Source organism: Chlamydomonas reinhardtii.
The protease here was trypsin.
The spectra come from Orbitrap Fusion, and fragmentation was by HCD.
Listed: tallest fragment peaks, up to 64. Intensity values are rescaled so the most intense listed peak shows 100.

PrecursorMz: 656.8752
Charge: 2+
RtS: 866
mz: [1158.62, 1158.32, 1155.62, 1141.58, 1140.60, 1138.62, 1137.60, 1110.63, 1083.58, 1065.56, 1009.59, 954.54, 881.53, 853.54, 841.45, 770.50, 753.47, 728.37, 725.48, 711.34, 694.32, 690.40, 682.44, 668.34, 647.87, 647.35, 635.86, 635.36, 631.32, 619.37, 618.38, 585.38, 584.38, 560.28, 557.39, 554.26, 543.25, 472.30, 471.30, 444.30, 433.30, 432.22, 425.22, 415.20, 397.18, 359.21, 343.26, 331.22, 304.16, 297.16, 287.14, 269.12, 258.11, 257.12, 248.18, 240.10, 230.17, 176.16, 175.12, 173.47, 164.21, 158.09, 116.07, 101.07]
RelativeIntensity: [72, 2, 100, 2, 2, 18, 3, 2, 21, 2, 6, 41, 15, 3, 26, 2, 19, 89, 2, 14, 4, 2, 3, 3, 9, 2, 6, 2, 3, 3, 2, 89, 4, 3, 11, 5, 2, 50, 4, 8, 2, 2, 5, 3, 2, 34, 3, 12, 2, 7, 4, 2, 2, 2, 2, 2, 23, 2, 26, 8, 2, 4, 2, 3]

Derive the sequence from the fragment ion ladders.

Neutral mass 1311.736 Da (precursor m/z 656.8752, 2+).

y ladder, read from the C-terminal end, beginning with water plus a proton (19.018):
y1 175.12: +156.10 = R
y2 304.16: +129.04 = E
y3 432.22: +128.06 = Q
y4 560.28: +128.06 = Q
y5 631.32: +71.04 = A
y6 728.37: +97.05 = P
y7 841.45: +113.08 = L/I
y8 954.54: +113.09 = L/I
Delta mass, final y ion to intact peptide (MH+): 358.20 = E with the terminal +229.16

In the b series, reading runs from the N-terminus and begins at a proton (1.007):
b1 359.21: +358.20 = E with the terminal +229.16
b2 472.30: +113.09 = L/I
b3 585.38: +113.08 = L/I
b4 682.44: +97.06 = P
b5 753.47: +71.03 = A
b6 881.53: +128.06 = Q
b7 1009.59: +128.06 = Q
From the end of the b ladder to the whole peptide (MH+, less water): 285.14 = possibly E + R, or V + W (order not shown)

Peptide matched to the spectrum: (+229.16)-ELIPAQQER, computed mass 1311.735 Da. The ladders do not distinguish L from I.

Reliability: near certain
Explained peaks: 175.12: y1; 304.16: y2; 432.22: y3; 560.28: y4; 631.32: y5; 728.37: y6; 841.45: y7; 954.54: y8; 359.21: b1; 472.30: b2; 585.38: b3; 682.44: b4; 753.47: b5; 881.53: b6; 1009.59: b7; 158.09: y1-NH3; 287.14: y2-NH3; 415.20: y3-NH3; 543.25: y4-NH3; 711.34: y6-NH3; 331.22: a1; 444.30: a2; 557.39: a3; 725.48: a5; 853.54: a6; 647.87: parent-H2O(2+); 240.10: internal QE-H2O; 257.12: internal QQ; 258.11: internal QE; 297.16: internal PAQ; 425.22: internal PAQQ; 554.26: internal PAQQE; 101.07: immonium Q; 230.17: whole tag